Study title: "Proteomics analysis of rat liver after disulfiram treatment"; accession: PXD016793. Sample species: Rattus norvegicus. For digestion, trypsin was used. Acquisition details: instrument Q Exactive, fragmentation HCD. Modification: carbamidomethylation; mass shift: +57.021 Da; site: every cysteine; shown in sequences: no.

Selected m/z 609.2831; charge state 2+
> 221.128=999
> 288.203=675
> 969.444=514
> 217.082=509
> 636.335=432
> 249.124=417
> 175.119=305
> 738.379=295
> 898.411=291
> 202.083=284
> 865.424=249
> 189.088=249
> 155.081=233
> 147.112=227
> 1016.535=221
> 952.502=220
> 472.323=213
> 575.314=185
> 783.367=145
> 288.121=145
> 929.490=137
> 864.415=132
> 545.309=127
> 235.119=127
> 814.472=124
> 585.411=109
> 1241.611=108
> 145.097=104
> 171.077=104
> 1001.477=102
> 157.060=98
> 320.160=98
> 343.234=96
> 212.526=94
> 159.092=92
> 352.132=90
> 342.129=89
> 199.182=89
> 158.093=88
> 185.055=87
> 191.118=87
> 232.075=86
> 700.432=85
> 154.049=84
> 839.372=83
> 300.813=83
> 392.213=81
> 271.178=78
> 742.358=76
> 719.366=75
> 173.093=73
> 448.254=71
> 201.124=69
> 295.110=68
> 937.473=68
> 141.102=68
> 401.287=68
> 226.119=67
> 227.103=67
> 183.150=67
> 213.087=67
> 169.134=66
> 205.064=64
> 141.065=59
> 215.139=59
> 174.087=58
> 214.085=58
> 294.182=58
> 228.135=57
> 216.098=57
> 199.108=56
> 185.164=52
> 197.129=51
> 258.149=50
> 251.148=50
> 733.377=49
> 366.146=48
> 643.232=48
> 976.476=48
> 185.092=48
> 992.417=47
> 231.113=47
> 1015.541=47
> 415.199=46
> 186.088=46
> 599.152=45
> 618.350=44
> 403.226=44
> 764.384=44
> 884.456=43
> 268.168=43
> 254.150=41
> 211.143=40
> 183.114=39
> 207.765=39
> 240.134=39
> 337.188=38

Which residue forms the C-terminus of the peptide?
R, arginine.

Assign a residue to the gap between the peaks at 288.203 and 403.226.
The separation is 115.023, consistent with aspartate (D) at residue mass 115.027.

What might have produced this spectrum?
{"TFACYTADIR": "99%"}

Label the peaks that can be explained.
m/z 158.093: y1-NH3+
m/z 175.119: y1+
m/z 221.128: a2+
m/z 231.113: b2-H2O+
m/z 249.124: b2+
m/z 271.178: y2-NH3+
m/z 288.121: int(TAD)
m/z 288.203: y2+
m/z 320.160: b3+
m/z 403.226: y3+
m/z 575.314: y5+
m/z 738.379: y6+
m/z 898.411: y7+
m/z 969.444: y8+
Likely interfering peptide: SNSDNDIALLR, charge 2, m/z 609.31; its peaks: b2+ 202.083, y3+ 401.287, y4+ 472.323, y5+ 585.411, y6+ 700.432, y7+ 814.472, y9+ 1016.535